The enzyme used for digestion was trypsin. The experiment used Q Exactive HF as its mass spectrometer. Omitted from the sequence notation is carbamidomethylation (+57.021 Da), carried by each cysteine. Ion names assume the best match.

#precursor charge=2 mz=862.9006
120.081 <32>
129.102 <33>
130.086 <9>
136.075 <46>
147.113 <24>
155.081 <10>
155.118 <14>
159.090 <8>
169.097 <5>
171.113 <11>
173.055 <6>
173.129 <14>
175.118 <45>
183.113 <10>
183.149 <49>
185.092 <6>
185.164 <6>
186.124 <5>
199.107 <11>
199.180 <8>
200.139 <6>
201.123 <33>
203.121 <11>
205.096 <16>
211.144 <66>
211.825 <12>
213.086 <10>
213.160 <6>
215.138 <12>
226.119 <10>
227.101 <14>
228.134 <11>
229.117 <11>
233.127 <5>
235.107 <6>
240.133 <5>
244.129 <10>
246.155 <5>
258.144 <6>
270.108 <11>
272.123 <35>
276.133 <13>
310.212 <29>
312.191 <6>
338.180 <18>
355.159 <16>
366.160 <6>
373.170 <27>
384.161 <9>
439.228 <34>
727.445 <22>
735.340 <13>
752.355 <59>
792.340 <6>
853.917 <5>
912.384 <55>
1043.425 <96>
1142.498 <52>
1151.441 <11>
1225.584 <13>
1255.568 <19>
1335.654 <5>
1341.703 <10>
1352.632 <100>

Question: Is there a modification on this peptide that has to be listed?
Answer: Negative.

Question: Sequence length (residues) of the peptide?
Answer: A total of 15 residues.

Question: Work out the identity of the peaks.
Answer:
175.118	y1 +R
439.228	y3 +YT
752.355	y6 +PTD
912.384	y7 +C
1043.425	y8 +M
1142.498	y9 +V
1255.568	y10 +L
1352.632	y11 +P
173.055	b2 +GD
272.123	b3 +V
373.170	b4 +T
355.159	b4-18
244.129	a3
171.113	TP-28 internal
173.129	VT-28 internal
183.113	VT-18 internal
183.149	PL-28 internal
185.164	LV-28 internal
199.107	TP internal
201.123	VT internal
211.144	PL internal
213.160	LV internal
310.212	PLV internal
312.191	TPL internal
136.075	Imm-Y

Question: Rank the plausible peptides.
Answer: GDVTPLVMCPTDYTR, probability 99%

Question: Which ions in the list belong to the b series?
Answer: b2, b3 and b4.